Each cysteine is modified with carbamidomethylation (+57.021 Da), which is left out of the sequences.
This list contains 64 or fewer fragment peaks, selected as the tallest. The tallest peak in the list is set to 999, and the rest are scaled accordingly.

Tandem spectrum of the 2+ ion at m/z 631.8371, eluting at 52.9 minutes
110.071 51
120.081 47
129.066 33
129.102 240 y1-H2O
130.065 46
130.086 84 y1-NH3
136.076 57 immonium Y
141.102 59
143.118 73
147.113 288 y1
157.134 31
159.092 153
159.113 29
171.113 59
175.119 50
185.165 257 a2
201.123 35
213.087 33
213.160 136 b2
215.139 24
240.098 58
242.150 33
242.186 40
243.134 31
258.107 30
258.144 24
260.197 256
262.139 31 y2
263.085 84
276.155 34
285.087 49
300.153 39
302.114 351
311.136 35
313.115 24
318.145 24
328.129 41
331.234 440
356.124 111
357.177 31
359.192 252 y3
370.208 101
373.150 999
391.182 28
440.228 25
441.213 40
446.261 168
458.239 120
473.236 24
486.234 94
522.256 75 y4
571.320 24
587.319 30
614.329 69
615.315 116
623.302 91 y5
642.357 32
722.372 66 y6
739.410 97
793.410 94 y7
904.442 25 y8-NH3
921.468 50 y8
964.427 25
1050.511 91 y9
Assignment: VLEQAVTYPDK
How sure: almost certain
Precursor error: +3.3 ppm; Matched intensity: 29%; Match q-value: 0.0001; Source protein: Rhodopsin kinase GRK1 (GRK1, P28327); Protein positions: 405-415; Observed mass: 1261.660 Da

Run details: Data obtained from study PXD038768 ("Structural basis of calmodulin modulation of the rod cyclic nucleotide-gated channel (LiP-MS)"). Source species: Bos taurus. Conditions of this sample: material: rod outer segment membranes. Proteolysis was carried out with trypsin. Data were collected with HCD fragmentation on Orbitrap Exploris 480.